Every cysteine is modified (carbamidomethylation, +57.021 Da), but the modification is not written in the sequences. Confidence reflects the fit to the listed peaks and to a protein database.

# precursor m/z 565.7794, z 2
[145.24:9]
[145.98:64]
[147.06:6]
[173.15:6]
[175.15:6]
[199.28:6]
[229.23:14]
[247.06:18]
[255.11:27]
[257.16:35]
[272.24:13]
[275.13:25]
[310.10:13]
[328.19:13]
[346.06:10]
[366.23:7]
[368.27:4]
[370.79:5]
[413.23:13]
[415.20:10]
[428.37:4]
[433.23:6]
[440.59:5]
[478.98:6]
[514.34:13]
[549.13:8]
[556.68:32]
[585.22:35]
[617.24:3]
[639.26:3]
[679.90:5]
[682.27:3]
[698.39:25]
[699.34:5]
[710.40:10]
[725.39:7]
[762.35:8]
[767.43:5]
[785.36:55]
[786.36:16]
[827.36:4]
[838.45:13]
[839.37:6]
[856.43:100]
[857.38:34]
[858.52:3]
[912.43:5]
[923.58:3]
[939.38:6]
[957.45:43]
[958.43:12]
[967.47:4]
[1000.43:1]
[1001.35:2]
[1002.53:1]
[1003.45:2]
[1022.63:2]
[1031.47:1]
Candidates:
#1 [+26.0157]-M[+15.9949]TASLATHEK [90%]
PTMs: an acetaldehyde adduct on the N-terminus and oxidation on M1 | Monoisotopic mass: 1129.5438 Da | Precursor error: +0.4 ppm | Bond coverage: 8 of 9 | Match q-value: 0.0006 | Order taken from the database: H8-E9
Interpreted peaks: 145.98 (a1); 147.06 (y1); 247.06 (a2); 257.16 (b2-H2O); 275.13 (b2); 328.19 (b3-H2O); 346.06 (b3); 413.23 (y3); 415.20 (b4-H2O); 433.23 (b4); 514.34 (y4); 556.68 (p-H2O^2); 585.22 (y5); 617.24 (b6); 698.39 (y6); 699.34 (y6 isotope); 767.43 (y7-H2O); 785.36 (y7); 786.36 (y7 isotope); 827.36 (a8); 838.45 (y8-H2O); 856.43 (y8); 857.38 (y8 isotope); 939.38 (y9-H2O); 957.45 (y9); 958.43 (y9 isotope)

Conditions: Species of origin: Danio rerio. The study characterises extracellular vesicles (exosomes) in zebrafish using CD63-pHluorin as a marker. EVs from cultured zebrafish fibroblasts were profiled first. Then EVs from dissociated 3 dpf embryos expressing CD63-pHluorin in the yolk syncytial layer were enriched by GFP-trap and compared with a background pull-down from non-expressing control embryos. Experimental condition: material: extracellular vesicles. Digestion of the proteins employed trypsin. Acquisition: HCD on LTQ Orbitrap. The fragment scans are low resolution (about ±0.5 m/z).